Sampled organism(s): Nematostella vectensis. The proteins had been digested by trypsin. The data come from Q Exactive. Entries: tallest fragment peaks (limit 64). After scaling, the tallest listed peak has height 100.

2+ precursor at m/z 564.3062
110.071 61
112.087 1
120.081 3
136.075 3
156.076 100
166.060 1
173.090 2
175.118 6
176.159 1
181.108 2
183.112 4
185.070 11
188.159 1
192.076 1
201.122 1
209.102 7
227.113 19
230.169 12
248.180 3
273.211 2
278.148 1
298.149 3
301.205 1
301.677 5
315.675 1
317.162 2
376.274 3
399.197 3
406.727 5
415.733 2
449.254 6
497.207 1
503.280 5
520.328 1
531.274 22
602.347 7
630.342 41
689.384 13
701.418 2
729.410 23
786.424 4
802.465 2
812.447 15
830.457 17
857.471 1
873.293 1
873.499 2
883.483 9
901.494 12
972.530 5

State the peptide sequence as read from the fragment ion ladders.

Neutral precursor mass: 1126.598 Da, from m/z 564.3062 at charge 2+.

y series, read from the C-terminus, beginning at water plus a proton (19.018):
y1 156.076: +137.058 = H
y2 227.113: +71.037 = A
y3 298.149: +71.036 = A
y4 399.197: +101.048 = T
Last y ion to whole peptide (MH+): 728.41 = a gap of unknown composition

b ladder from the N-terminus, baseline proton = 1.007:
b2 531.274: +530.267 = tentatively D + W, after taking off the terminal +229.16, order unknown
b3 630.342: +99.068 = V
b4 729.410: +99.068 = V
b5 830.457: +101.047 = T
b6 901.494: +71.037 = A
b7 972.530: +71.036 = A
Going from the last b ion to the whole peptide (MH+ minus water): 137.06 = H

That gives (530.267 Da)VVTAAH; these steps do not settle the rest.

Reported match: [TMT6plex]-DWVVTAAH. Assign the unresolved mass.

530.267 = [TMT6plex]-DW (calculated 530.269)
The peptide's calculated mass is 1126.597 Da.

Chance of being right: 99%
Fragment assignments: 156.076 = y1 +H | 227.113 = y2 +A | 298.149 = y3 +A | 399.197 = y4 +T | 531.274 = b2 +[TMT6plex]-DW | 630.342 = b3 +V | 729.410 = b4 +V | 830.457 = b5 +T | 901.494 = b6 +A | 972.530 = b7 +A | 209.102 = y2-H2O | 812.447 = b5-H2O | 883.483 = b6-H2O | 503.280 = a2 | 602.347 = a3 | 701.418 = a4 | 802.465 = a5 | 873.499 = a6 | 173.090 = internal TA | 183.112 = internal VT-H2O | 201.122 = internal VT | 110.071 = immonium H | 230.169 = cleaved tag